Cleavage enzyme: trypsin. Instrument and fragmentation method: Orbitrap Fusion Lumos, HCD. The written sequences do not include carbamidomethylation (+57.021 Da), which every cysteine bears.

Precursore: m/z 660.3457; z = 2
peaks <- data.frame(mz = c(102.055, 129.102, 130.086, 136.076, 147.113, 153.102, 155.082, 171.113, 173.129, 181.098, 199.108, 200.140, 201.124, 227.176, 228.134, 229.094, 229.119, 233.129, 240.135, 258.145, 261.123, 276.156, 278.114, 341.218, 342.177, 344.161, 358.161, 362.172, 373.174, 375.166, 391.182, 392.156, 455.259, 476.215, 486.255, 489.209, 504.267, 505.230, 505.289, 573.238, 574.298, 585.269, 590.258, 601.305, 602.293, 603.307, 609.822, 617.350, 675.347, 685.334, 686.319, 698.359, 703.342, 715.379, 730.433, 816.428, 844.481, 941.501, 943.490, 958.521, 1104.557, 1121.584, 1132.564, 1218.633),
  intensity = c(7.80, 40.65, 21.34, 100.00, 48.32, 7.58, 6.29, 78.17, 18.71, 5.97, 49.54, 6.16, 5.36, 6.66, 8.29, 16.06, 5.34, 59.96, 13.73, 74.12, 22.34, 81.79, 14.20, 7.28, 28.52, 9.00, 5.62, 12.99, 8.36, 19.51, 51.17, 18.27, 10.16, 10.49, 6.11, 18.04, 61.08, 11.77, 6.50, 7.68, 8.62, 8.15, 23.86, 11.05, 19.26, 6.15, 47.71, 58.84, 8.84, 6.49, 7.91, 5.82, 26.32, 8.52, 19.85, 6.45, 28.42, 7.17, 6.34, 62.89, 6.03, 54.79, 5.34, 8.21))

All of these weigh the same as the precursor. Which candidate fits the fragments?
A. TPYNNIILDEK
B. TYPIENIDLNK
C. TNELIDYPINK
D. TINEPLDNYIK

A; TPYNNIILDEK. The b and y ions that match come to 17 for A, 5 for B, 3 for C and 3 for D.

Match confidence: 0.99
Labelled peaks: 102.055 is immonium E, 129.102 is y1-H2O, 130.086 is y1-NH3, 136.076 is immonium Y, 147.113 is y1, 171.113 is a2, 181.098 is b2-H2O, 199.108 is b2, 200.140 is NI-CO internal, 201.124 is LD-CO internal, 227.176 is II internal, 228.134 is NI internal, 229.094 is NN internal, 229.119 is LD internal, 233.129 is PY-CO internal, 258.145 is y2-H2O, 261.123 is PY internal, 276.156 is y2, 278.114 is YN internal, 341.218 is NII internal, 342.177 is NNI internal, 344.161 is b3-H2O, 358.161 is LDE internal, 362.172 is b3, 373.174 is y3-H2O, 375.166 is PYN internal, 391.182 is y3, 392.156 is YNN internal, 455.259 is NNII internal, 476.215 is b4, 486.255 is y4-H2O, 489.209 is PYNN internal, 504.267 is y4, 590.258 is b5, 601.305 is y10-NH3²⁺, 602.293 is PYNNI internal, 609.822 is y10²⁺, 617.350 is y5, 675.347 is a6, 685.334 is b6-H2O, 686.319 is b6-NH3, 703.342 is b6, 715.379 is PYNNII internal, 730.433 is y6, 816.428 is b7, 844.481 is y7, 941.501 is y8-NH3, 958.521 is y8, 1104.557 is y9-NH3, 1121.584 is y9, 1218.633 is y10